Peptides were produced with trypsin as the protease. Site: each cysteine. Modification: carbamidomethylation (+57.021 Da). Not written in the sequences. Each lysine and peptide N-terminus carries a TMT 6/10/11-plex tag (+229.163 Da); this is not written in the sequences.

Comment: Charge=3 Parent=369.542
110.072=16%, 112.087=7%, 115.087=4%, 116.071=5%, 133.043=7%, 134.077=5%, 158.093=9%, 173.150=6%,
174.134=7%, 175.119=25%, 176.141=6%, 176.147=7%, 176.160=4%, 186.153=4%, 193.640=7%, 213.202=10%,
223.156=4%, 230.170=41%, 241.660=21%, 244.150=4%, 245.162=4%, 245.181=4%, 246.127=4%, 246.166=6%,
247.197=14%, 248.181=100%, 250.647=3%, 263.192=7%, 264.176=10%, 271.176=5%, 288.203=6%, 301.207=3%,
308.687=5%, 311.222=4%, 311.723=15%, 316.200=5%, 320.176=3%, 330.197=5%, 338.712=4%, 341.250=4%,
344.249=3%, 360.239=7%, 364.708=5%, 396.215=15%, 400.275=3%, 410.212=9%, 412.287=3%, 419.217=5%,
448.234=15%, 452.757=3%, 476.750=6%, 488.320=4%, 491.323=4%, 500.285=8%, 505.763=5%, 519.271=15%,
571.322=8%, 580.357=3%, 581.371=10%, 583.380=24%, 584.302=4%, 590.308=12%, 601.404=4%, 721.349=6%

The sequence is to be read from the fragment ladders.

The precursor's neutral mass is 1105.604 Da, given m/z 369.542 and charge 3+.

Reading the y ions from the C-terminus, with water plus a proton (19.018) as the start:
y1 175.119: +156.101 = R
y2 288.203: +113.084 = L/I
y3 448.234: +160.031 = C(+57.02)
y4 519.271: +71.037 = A
y5 590.308: +71.037 = A
y6 721.349: +131.041 = M
How far from the last y ion to MH+? 385.26 = R with the terminal +229.16

Answer: the peptide is RMAACLR, with calculated mass 1105.605 Da. The ladders do not distinguish L from I.

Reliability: secure
Annotated peaks: 112.087 is imm. R-NH3, 133.043 is imm. C(cam), 158.093 is y1-NH3, 175.119 is y1, 193.640 is b1^2, 230.170 is intact tag, 250.647 is b2-NH3^2, 271.176 is y2-NH3, 288.203 is y2, 330.197 is b4^2, 410.212 is b5^2, 448.234 is y3, 500.285 is b2-NH3, 519.271 is y4, 571.322 is b3-NH3, 590.308 is y5, 721.349 is y6